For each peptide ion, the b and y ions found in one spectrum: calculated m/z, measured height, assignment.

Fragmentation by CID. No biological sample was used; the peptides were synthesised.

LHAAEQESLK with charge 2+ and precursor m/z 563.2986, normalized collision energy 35
251.150:40 [b2+]
260.197:1 [y2+]
322.187:14 [b3+]
347.229:3 [y3+]
390.188:1 [b7++]
393.224:3 [b4+]
402.709:1 [y7++]
433.704:1 [b8++]
438.227:1 [y8++]
476.271:2 [y4+]
506.757:31 [y9++]
522.267:3 [b5+]
604.330:4 [y5+]
650.326:1 [b6+]
733.373:8 [y6+]
779.368:3 [b7+]
804.410:26 [y7+]
866.400:2 [b8+]
875.447:100 [y8+]
979.484:3 [b9+]
1012.506:1 [y9+]

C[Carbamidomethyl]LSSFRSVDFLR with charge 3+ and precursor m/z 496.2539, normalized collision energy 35
175.119:1 [y1+]
218.139:1 [y3++]
274.122:6 [b2+]
288.203:1 [y2+]
325.187:1 [y5++]
361.154:3 [b3+]
376.181:1 [b6++]
419.697:1 [b7++]
435.271:4 [y3+]
446.754:3 [y7++]
448.186:1 [b4+]
469.232:2 [b8++]
520.288:4 [y8++]
526.745:2 [b9++]
550.298:6 [y4+]
563.804:8 [y9++]
595.254:1 [b5+]
600.279:1 [b10++]
607.320:100 [y10++]
649.367:1 [y5+]
656.821:1 [b11++]
663.862:5 [y11++]
736.399:1 [y6+]
751.356:1 [b6+]
838.388:1 [b7+]
892.500:1 [y7+]
937.456:1 [b8+]
1039.568:1 [y8+]
1199.551:1 [b10+]

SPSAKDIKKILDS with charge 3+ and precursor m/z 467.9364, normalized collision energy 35
185.092:3 [b2+]
221.077:1 [y2+]
236.132:1 [b5++]
272.124:1 [b3+]
288.174:1 [y5++]
334.161:1 [y3+]
343.161:1 [b4+]
350.187:1 [b7++]
352.221:2 [y6++]
408.763:100 [y7++]
414.235:2 [b8++]
447.245:2 [y4+]
471.256:1 [b5+]
478.282:1 [b9++]
530.324:1 [y9++]
534.824:1 [b10++]
565.843:4 [y10++]
575.340:6 [y5+]
586.283:39 [b6+]
591.366:4 [b11++]
609.359:25 [y11++]
648.880:4 [b12++]
657.885:4 [y12++]
699.367:1 [b7+]
703.435:3 [y6+]
816.519:1 [y7+]
827.462:1 [b8+]
931.546:1 [y8+]
955.557:1 [b9+]
1059.641:1 [y9+]
1068.641:1 [b10+]

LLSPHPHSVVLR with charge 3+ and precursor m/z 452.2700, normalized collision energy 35
175.119:1 [y1+]
194.139:1 [y3++]
227.175:10 [b2+]
287.190:1 [y5++]
288.203:1 [y2+]
314.207:2 [b3+]
323.190:1 [b6++]
355.719:1 [y6++]
387.271:1 [y3+]
391.719:1 [b7++]
404.245:7 [y7++]
411.260:1 [b4+]
435.235:1 [b8++]
472.775:21 [y8++]
484.769:1 [b9++]
486.340:1 [y4+]
521.301:18 [y9++]
534.303:1 [b10++]
548.319:1 [b5+]
564.817:100 [y10++]
573.372:1 [y5+]
590.846:1 [b11++]
621.359:6 [y11++]
645.372:1 [b6+]
710.431:1 [y6+]
782.431:1 [b7+]
807.484:2 [y7+]
944.542:1 [y8+]

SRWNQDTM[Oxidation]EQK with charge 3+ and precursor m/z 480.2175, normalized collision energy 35
138.089:1 [y2++]
147.113:10 [y1+]
202.611:1 [y3++]
244.140:27 [b2+]
272.635:15 [b4++]
275.171:13 [y2+]
276.128:5 [y4++]
326.652:20 [y5++]
336.664:100 [b5++]
384.166:18 [y6++]
394.178:74 [b6++]
404.214:15 [y3+]
430.220:14 [b3+]
444.702:37 [b7++]
448.195:22 [y7++]
505.216:3 [y8++]
518.219:10 [b8++]
544.263:41 [b4+]
551.249:42 [y4+]
582.741:19 [b9++]
598.256:17 [y9++]
646.770:36 [b10++]
652.297:75 [y5+]
672.321:18 [b5+]
676.307:2 [y10++]
767.324:71 [y6+]
787.348:7 [b6+]
888.396:2 [b7+]
895.383:2 [y7+]
1009.425:1 [y8+]
1035.431:1 [b8+]
1164.474:1 [b9+]

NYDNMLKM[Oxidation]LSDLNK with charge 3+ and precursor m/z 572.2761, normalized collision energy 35
245.137:2 [y4++]
261.156:4 [y2+]
278.114:10 [b2+]
288.653:2 [y5++]
345.195:3 [y6++]
374.240:6 [y3+]
393.140:5 [b3+]
418.713:3 [y7++]
440.205:2 [b7++]
482.760:10 [y8++]
489.267:9 [y4+]
513.723:5 [b8++]
539.302:14 [y9++]
576.299:3 [y5+]
604.823:3 [y10++]
613.781:2 [b10++]
638.224:6 [b5+]
661.844:14 [y11++]
671.294:4 [b11++]
689.383:8 [y6+]
719.357:100 [y12++]
727.836:4 [b12++]
751.308:5 [b6+]
784.858:3 [b13++]
800.889:11 [y13++]
836.418:5 [y7+]
879.403:3 [b7+]
964.513:1 [y8+]
1026.438:2 [b8+]
1077.597:1 [y9+]
1139.522:1 [b9+]
1226.554:1 [b10+]

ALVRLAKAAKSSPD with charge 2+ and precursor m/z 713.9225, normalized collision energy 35
231.098:11 [y2+]
284.197:1 [b3+]
318.130:5 [y3+]
338.169:1 [y7++]
376.761:1 [b7++]
402.217:1 [y8++]
405.162:1 [y4+]
412.279:11 [b8++]
437.735:1 [y9++]
440.298:4 [b4+]
447.798:3 [b9++]
494.277:2 [y10++]
511.845:58 [b10++]
533.257:11 [y5+]
553.382:3 [b5+]
555.361:13 [b11++]
572.328:5 [y11++]
598.877:100 [b12++]
604.294:10 [y6+]
621.862:4 [y12++]
624.419:16 [b6+]
647.404:30 [b13++]
675.331:11 [y7+]
678.404:4 [y13++]
752.514:20 [b7+]
803.426:5 [y8+]
823.551:12 [b8+]
874.463:3 [y9+]
894.588:24 [b9+]
987.547:4 [y10+]
1022.683:25 [b10+]
1109.715:7 [b11+]
1143.648:1 [y11+]
1196.747:11 [b12+]
1242.716:1 [y12+]
1293.800:1 [b13+]

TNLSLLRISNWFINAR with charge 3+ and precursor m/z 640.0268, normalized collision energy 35
216.098:8 [b2+]
237.145:1 [y4++]
246.156:1 [y2+]
329.182:9 [b3+]
360.199:8 [y3+]
403.719:4 [y6++]
416.214:6 [b4+]
456.287:7 [b8++]
460.741:3 [y7++]
473.283:26 [y4+]
499.803:10 [b9++]
504.257:73 [y8++]
529.298:11 [b5+]
556.825:8 [b10++]
560.799:15 [y9++]
620.352:45 [y5+]
649.864:13 [b11++]
695.391:20 [y11++]
723.399:16 [b12++]
751.933:13 [y12++]
779.941:6 [b13++]
795.449:100 [y13++]
798.483:13 [b7+]
806.431:14 [y6+]
836.962:4 [b14++]
851.991:89 [y14++]
872.481:5 [b15++]
911.567:4 [b8+]
920.474:13 [y7+]
998.599:3 [b9+]
1007.506:6 [y8+]
1112.642:2 [b10+]
1120.590:2 [y9+]
1298.722:1 [b11+]
1445.790:1 [b12+]